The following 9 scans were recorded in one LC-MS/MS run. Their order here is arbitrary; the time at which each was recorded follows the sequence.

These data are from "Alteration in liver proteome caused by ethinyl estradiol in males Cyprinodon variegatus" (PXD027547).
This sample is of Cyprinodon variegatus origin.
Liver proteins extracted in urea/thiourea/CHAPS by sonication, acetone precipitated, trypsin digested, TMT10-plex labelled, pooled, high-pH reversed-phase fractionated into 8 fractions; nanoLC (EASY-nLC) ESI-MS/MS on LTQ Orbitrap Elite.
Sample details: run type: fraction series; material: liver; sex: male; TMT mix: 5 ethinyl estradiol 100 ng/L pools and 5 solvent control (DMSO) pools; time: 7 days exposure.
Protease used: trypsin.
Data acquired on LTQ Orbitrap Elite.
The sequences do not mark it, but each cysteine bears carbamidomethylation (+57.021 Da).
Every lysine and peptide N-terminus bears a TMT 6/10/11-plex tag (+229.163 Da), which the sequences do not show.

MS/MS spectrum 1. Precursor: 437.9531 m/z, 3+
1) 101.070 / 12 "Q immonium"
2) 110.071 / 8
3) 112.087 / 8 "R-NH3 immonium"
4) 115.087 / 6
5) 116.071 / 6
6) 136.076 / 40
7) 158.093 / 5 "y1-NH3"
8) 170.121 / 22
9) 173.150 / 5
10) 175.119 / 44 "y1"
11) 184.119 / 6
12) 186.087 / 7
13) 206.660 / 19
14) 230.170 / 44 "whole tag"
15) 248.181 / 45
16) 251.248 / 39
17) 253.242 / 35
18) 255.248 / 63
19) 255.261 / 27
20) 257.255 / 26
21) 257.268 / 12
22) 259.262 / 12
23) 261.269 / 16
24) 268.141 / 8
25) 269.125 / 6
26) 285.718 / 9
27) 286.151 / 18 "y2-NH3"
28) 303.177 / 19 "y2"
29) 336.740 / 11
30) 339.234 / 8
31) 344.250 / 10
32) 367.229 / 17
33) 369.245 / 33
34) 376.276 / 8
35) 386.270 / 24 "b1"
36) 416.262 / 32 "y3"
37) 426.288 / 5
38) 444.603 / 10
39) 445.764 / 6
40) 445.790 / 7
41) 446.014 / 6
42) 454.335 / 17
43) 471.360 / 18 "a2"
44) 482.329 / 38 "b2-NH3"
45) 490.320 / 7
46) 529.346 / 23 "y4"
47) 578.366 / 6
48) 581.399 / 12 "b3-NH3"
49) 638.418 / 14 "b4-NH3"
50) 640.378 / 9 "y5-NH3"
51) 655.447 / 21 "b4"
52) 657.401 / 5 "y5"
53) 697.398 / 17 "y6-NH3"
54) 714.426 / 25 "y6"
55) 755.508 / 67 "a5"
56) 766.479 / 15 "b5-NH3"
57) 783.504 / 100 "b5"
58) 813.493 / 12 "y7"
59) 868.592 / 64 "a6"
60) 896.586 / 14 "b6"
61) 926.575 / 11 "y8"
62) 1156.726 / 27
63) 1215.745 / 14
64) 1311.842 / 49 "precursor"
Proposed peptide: RLVGQIIQR
Confidence: almost certain
Other candidates: nothing close
tR = 72.1 min

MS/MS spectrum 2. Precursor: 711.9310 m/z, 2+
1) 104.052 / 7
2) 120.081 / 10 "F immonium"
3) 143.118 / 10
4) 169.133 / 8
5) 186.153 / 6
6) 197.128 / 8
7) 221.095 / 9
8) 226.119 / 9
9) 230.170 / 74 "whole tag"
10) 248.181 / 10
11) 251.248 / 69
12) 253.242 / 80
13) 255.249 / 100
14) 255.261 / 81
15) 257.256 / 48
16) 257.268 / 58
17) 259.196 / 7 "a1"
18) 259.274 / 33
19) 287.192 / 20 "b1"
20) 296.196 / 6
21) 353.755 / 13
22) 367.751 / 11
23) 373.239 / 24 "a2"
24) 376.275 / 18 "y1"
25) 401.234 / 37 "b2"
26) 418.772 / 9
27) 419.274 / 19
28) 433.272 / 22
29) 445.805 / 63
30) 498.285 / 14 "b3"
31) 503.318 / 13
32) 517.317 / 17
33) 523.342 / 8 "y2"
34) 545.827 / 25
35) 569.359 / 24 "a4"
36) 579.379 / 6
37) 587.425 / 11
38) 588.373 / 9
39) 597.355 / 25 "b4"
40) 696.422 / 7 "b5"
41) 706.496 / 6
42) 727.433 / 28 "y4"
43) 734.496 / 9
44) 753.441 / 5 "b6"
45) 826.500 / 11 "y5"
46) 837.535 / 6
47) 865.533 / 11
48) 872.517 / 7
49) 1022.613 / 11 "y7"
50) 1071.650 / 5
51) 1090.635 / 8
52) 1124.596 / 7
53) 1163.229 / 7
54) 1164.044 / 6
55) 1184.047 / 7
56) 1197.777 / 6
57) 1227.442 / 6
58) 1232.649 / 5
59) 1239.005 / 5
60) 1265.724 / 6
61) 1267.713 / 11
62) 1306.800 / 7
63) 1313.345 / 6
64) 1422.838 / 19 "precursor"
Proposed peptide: GNPVVGFFK
Confidence: almost certain
Other candidates: nothing close
tR = 130.2 min

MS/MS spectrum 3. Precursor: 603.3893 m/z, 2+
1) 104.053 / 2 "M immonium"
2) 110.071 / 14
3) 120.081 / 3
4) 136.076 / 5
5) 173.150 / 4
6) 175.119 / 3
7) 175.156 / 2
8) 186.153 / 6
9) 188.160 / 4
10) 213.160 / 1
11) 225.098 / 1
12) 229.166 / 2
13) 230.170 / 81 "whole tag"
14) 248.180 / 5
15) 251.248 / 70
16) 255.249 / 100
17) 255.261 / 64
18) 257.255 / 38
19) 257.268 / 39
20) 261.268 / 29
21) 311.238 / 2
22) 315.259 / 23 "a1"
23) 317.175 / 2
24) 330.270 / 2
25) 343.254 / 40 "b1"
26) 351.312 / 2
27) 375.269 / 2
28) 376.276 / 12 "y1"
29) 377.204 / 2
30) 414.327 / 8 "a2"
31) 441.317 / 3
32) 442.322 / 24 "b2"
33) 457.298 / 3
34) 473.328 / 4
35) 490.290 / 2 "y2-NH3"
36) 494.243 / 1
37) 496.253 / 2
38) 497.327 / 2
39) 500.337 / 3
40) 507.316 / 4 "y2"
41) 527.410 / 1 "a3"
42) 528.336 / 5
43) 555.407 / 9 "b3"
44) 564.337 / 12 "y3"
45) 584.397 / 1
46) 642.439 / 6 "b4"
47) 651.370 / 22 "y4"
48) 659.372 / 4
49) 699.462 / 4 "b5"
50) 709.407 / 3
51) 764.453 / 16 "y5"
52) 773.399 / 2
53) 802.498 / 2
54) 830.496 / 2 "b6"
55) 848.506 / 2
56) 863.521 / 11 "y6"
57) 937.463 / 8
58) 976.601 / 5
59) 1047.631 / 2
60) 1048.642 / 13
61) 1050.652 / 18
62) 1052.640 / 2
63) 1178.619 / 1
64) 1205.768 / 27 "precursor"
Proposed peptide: LVLSGMK
Confidence: almost certain
Other candidates: nothing close
tR = 111.9 min

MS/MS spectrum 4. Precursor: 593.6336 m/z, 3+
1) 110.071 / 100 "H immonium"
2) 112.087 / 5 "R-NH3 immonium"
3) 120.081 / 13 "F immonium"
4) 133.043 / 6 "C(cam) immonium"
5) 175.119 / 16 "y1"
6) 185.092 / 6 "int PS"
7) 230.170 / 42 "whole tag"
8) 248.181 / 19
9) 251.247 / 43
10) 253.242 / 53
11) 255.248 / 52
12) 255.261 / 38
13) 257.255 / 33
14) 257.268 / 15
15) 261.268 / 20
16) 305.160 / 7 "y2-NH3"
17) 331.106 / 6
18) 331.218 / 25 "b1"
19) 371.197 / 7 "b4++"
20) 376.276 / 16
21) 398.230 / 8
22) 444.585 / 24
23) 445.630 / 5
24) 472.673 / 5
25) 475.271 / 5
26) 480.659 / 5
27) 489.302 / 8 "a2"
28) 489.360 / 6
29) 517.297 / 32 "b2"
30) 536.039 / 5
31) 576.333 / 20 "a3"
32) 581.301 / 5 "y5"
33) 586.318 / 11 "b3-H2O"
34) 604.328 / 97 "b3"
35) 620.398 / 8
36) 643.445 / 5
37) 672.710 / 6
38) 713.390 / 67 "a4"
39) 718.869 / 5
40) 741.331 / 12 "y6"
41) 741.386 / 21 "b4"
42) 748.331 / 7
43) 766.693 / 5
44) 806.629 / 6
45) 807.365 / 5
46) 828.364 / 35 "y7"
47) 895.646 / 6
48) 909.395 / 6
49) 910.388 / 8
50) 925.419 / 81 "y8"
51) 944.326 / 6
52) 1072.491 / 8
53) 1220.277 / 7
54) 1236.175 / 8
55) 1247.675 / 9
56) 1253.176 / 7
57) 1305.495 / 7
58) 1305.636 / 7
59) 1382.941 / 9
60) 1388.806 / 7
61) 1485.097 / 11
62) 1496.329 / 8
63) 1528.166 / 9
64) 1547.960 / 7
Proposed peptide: TWSHLPSCTSAFR
Confidence: almost certain
Other candidates: nothing close
tR = 93.4 min

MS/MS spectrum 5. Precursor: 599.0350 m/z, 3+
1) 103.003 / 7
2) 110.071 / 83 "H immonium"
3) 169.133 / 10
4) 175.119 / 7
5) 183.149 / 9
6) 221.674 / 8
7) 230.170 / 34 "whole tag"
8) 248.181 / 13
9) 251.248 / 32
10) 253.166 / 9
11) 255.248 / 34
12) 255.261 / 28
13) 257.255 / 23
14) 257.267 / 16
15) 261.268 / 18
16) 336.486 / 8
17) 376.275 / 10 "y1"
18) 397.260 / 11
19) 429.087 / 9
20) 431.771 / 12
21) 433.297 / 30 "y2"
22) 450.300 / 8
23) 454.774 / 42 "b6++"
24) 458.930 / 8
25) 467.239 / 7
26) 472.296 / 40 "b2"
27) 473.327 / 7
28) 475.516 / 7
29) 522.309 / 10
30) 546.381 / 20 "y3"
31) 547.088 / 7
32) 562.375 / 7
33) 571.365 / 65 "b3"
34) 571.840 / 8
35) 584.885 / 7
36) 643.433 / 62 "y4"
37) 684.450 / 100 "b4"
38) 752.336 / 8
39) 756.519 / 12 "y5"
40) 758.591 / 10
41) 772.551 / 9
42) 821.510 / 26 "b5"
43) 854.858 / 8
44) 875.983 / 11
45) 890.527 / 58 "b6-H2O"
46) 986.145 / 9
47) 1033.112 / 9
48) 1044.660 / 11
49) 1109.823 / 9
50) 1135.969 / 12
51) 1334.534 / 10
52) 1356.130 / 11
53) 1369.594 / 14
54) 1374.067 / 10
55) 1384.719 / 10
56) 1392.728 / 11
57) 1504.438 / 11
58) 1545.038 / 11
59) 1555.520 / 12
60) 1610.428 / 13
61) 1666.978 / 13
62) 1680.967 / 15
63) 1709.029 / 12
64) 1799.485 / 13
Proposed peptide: LEVLHSMLPLGK
Confidence: almost certain
Other candidates: nothing close
tR = 142.8 min

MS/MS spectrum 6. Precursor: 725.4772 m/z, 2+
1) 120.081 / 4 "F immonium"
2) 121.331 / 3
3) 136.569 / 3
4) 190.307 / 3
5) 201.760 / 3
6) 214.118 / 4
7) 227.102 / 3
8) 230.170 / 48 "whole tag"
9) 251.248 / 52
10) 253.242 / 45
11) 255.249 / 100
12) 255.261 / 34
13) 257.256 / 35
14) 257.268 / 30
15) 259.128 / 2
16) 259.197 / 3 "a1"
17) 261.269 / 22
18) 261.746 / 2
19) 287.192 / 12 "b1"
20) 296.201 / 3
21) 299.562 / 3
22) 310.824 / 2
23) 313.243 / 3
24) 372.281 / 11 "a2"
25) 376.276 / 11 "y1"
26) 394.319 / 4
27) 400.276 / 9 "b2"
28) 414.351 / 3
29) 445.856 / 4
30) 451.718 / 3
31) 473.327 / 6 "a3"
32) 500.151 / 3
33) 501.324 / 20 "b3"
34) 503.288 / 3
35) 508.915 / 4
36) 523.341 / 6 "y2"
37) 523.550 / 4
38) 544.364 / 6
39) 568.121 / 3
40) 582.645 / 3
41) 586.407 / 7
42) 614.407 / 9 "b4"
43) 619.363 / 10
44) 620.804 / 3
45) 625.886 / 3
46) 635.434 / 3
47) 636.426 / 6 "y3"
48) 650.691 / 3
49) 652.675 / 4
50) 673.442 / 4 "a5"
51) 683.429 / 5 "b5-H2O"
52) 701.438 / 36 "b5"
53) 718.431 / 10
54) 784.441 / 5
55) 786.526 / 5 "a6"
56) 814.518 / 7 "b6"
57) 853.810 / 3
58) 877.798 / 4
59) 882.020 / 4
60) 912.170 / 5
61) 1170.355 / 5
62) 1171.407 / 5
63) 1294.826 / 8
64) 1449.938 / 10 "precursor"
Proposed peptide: GLTLSLLFK
Confidence: almost certain
Other candidates: nothing close
tR = 169.2 min

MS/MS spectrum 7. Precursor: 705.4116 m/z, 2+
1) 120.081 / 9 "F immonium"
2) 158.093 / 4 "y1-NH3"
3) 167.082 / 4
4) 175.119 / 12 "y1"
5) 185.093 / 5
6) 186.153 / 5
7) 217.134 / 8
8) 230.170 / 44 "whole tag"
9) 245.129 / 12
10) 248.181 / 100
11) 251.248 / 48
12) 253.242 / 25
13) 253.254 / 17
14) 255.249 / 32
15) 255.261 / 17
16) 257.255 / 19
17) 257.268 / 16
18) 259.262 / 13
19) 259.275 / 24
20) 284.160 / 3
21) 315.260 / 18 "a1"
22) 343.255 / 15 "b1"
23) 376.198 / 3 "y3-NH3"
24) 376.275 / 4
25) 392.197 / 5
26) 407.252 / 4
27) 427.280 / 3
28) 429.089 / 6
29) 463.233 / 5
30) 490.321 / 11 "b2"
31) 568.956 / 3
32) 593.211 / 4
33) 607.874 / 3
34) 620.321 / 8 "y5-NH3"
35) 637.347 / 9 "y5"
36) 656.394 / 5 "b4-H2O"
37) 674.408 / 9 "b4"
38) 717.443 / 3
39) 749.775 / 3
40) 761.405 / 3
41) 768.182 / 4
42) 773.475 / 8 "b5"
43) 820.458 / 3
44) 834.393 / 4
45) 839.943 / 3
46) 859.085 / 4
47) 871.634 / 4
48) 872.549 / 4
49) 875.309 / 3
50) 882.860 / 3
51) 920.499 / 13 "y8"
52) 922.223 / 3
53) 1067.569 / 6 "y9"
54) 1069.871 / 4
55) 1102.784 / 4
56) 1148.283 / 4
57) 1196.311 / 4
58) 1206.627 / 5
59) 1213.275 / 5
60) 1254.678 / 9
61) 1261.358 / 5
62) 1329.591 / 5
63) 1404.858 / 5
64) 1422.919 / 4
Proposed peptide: LFPSVPFFAR
Confidence: almost certain
Other candidates: nothing close
tR = 170.9 min

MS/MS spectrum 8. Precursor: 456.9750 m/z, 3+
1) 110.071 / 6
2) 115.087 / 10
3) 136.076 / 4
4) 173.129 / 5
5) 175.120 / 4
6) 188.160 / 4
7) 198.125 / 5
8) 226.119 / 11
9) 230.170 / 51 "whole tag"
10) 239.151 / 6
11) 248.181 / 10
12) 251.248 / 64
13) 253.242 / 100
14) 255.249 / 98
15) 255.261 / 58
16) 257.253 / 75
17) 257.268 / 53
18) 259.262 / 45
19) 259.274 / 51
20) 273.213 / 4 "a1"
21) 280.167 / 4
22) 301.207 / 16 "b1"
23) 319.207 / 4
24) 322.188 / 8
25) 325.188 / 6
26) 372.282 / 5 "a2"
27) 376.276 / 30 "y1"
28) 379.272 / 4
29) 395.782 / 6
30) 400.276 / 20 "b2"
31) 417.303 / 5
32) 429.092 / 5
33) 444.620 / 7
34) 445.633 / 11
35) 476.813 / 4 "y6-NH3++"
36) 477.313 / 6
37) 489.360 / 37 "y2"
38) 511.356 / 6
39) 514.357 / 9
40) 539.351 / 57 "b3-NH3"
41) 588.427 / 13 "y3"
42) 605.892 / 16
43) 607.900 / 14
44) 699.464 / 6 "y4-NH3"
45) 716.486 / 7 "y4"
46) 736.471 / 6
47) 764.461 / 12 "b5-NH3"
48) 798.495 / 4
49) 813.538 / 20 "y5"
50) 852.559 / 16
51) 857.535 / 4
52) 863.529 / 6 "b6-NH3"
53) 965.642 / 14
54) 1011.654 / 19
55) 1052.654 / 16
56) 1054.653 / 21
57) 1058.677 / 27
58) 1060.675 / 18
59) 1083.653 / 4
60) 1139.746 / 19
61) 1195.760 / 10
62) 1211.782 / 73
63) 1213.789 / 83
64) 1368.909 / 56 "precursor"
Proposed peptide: AVRPQVLK
Confidence: almost certain
Other candidates: nothing close
tR = 65.7 min

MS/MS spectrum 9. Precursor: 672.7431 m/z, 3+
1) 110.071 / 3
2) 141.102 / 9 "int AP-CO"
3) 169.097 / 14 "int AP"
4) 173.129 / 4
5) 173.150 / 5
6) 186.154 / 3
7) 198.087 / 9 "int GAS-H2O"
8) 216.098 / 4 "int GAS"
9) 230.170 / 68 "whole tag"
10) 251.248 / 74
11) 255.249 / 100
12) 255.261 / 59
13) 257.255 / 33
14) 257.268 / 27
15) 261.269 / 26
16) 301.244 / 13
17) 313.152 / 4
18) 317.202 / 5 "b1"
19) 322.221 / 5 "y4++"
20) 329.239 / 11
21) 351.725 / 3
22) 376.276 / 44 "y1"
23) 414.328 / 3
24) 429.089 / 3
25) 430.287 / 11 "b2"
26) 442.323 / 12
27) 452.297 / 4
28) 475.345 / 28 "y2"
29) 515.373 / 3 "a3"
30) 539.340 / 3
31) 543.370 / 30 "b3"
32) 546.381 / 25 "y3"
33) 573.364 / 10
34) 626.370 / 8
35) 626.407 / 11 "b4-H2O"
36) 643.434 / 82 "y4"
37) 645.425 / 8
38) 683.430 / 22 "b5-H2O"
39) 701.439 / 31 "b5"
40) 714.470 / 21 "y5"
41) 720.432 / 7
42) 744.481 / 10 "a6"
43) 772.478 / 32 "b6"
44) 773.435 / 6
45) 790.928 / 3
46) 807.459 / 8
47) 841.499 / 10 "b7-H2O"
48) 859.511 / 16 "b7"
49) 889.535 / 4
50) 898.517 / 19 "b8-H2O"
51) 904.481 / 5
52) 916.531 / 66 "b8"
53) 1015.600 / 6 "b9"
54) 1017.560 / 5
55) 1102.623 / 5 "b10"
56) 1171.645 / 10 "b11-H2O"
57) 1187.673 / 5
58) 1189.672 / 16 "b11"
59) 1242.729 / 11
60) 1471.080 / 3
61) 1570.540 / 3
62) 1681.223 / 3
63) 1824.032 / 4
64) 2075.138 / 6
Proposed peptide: SLLTGASGVSSLAPAVK
Confidence: almost certain
Other candidates: nothing close
tR = 134.4 min